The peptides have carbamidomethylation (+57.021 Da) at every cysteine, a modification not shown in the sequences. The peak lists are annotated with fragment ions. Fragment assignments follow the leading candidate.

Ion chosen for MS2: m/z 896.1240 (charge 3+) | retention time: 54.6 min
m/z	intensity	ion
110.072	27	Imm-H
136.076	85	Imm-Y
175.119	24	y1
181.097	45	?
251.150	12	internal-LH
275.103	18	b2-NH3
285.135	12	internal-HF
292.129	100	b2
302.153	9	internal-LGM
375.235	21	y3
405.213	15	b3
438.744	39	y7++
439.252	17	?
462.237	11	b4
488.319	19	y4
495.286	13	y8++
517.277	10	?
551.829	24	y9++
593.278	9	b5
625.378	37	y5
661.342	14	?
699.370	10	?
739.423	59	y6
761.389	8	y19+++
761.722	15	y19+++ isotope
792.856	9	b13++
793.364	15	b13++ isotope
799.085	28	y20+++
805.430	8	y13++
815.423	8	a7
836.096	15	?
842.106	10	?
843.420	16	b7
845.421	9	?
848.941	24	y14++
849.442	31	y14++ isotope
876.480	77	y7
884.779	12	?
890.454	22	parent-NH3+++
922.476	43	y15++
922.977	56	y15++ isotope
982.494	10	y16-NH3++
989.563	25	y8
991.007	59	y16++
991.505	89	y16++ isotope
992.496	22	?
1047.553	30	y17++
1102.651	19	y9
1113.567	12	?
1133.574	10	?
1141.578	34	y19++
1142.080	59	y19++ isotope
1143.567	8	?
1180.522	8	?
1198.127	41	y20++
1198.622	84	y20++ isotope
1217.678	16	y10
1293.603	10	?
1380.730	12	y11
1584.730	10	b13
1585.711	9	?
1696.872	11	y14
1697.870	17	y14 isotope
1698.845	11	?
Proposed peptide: YQLGMLHFSTQYDLLHNHLTVR
Confidence: near certain, 99%
Competing matches: none
Mods: none
Calculated mass: 2685.3486 Da
Matched intensity: 86%
Source protein: Synaptotagmin-17 (SYT17, Q9BSW7)
Organism: Homo sapiens
Order not shown by the fragments: Y1-Q2, T10-Q11, T20-V21

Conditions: Species of origin: Homo sapiens. Digestion protease: trypsin. Fragmentation technique: HCD.